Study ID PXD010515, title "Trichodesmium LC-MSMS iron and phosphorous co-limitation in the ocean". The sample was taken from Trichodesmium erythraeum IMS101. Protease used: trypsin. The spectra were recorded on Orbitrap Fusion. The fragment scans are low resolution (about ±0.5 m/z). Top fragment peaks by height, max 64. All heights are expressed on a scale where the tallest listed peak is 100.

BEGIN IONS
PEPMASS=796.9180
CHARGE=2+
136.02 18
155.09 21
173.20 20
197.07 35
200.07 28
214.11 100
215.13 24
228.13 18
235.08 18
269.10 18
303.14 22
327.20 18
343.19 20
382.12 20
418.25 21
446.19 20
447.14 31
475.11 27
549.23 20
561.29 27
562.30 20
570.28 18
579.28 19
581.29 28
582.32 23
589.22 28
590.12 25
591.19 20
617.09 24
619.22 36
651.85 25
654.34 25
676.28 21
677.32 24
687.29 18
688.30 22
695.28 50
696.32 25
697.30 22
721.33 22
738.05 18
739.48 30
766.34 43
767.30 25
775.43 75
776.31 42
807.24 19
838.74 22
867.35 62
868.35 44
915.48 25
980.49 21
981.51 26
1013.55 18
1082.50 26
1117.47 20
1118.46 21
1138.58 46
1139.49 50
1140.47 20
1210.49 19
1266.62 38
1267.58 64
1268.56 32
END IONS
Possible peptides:
1) VNIGAGTITANYDGVK, 99%
Intensity explained: 35% | Bonds covered: 10 of 15 | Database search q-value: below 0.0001 | Protein: Bifunctional protein GlmU (glmU, Q118R6) | Protein positions: 381-396 | Taxon: Trichodesmium erythraeum | Measured neutral mass: 1591.821 Da
Ion assignments: 214.11 [b2], 867.35 [y8], 695.28 [y6], 1138.58 [y11], 868.35 [y8 13C], 766.34 [y7], 1266.62 [y13], 197.07 [b2-NH3], 581.29 [y5], 696.32 [y6 13C], 767.30 [y7 13C], 677.32 [y6-H2O], 303.14 [y3], 980.49 [y9], 418.25 [y4], 136.02 [immonium Y], 327.20 [b3], 228.13 [y2-H2O]